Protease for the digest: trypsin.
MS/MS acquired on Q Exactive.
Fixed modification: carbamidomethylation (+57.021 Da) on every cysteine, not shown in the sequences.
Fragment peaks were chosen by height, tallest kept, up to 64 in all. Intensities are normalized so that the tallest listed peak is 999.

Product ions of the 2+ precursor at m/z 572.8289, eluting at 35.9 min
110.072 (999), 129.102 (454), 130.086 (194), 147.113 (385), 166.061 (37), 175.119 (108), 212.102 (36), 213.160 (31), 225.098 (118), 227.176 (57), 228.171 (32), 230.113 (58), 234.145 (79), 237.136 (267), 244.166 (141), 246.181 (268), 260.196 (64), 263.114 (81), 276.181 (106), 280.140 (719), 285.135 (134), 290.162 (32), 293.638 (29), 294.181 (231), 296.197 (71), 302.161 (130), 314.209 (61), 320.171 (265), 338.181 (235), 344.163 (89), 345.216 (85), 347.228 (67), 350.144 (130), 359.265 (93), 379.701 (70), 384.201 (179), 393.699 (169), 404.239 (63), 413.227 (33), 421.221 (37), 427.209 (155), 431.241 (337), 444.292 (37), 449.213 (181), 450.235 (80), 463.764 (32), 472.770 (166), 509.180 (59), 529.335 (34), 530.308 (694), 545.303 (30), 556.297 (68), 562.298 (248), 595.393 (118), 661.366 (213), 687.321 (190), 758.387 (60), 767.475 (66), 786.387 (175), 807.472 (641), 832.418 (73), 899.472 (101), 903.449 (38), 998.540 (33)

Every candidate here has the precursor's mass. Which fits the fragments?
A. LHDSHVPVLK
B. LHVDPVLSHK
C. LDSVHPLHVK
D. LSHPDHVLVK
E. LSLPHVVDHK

D: LSHPDHVLVK.

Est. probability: 99%
Peaks accounted for:
110.07  immonium H
129.10  y(1)-H2O
130.09  y(1)-NH3
147.11  y(1)
213.16  VL internal
225.10  SH internal
228.17  y(2)-H2O
237.14  HV internal
246.18  y(2)
320.17  b(3)-H2O
338.18  b(3)
344.16  b(6) 2+
350.14  HPD internal
359.27  y(3)
393.70  b(7) 2+
404.24  y(7) 2+
449.21  PDHV internal
450.24  b(8) 2+
463.76  y(8)-H2O 2+
472.77  y(8) 2+
562.30  PDHVL internal
595.39  y(5)
661.37  PDHVLV internal
687.32  b(6)
786.39  b(7)
807.47  y(7)
899.47  b(8)
998.54  b(9)